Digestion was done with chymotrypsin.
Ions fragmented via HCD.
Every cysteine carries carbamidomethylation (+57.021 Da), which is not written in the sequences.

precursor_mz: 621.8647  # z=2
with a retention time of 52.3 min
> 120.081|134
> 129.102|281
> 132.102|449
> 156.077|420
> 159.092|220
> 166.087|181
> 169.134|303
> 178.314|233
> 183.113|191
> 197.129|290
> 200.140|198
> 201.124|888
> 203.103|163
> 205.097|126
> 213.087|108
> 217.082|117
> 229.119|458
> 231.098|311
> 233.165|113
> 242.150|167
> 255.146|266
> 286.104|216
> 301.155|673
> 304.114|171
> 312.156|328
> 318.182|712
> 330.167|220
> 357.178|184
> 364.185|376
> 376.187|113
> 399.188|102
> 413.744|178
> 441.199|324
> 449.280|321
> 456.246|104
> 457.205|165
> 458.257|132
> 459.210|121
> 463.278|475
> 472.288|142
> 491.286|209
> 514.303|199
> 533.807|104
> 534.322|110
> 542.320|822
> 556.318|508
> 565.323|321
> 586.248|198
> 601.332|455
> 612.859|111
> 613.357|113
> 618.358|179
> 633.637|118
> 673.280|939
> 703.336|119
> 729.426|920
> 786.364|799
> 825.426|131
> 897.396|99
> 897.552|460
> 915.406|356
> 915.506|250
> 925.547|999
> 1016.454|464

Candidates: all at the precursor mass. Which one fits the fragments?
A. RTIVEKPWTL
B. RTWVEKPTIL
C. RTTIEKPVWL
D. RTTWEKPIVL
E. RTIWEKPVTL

C; RTTIEKPVWL. Matched b and y ions per candidate: 2 for A, 2 for B, 10 for C, 2 for D and 2 for E.

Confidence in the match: almost certain
Ions assigned:
132.10	y1
159.09	imm W
318.18	y2
413.74	b7^2
463.28	b8^2
472.29	b4
514.30	y4
556.32	b9^2
601.33	b5
612.86	precursor-H2O^2
613.36	precursor-NH3^2
729.43	b6
897.55	a8
925.55	b8